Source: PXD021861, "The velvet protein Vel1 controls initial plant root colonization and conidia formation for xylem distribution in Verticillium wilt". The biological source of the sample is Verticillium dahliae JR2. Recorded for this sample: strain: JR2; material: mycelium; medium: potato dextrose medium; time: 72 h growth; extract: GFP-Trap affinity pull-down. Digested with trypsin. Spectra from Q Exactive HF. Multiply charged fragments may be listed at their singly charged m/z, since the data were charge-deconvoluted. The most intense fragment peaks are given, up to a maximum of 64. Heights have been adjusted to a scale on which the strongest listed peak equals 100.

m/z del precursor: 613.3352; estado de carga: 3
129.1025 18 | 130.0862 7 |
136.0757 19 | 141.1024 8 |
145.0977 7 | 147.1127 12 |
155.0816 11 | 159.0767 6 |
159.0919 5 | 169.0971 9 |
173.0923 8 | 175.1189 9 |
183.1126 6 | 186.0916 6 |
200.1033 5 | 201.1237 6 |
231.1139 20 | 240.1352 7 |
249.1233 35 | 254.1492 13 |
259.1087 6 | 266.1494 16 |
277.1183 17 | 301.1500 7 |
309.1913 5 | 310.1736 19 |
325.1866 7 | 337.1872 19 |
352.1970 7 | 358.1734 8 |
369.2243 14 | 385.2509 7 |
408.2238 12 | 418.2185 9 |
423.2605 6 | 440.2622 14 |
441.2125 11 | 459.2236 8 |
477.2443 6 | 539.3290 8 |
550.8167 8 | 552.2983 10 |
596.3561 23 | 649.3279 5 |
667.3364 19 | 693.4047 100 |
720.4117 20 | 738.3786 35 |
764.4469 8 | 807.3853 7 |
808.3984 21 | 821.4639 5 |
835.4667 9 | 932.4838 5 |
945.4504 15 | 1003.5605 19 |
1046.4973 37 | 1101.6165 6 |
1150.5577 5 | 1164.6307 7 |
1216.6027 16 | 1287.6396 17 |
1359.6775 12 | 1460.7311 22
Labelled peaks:
175.1189	y1
369.2243	y3
440.2622	y4
539.3290	y5
596.3561	y6
693.4047	y7
764.4469	y8
1003.5605	y11
550.8167	y12++
169.0971	b2
266.1494	b3
337.1872	b4
408.2238	b5
667.3364	b8
738.3786	b9
932.4838	b11
352.1970	y3-NH3
477.2443	b6-H2O
649.3279	b8-H2O
141.1024	a2
309.1913	a4
145.0977	int(AT-CO)
155.0816	int(PG)
159.0767	int(AS)
173.0923	int(AT)
240.1352	int(PAA)
254.1492	int(PGV)
301.1500	int(AASA)
325.1866	int(APGV)
Candidates:
  APPAASATAPPAAAPGVAPPR (prob. 0.99)
Mods: none
Monoisotopic mass: 1836.9846 Da
Matched intensity: 49%
Protein match: DNA damage-inducible protein 1 (BJF96_g146, A0AA45ARU5)
Organism: Verticillium dahliae
Order not fixed by the main ion series: A1-P2, S6-T8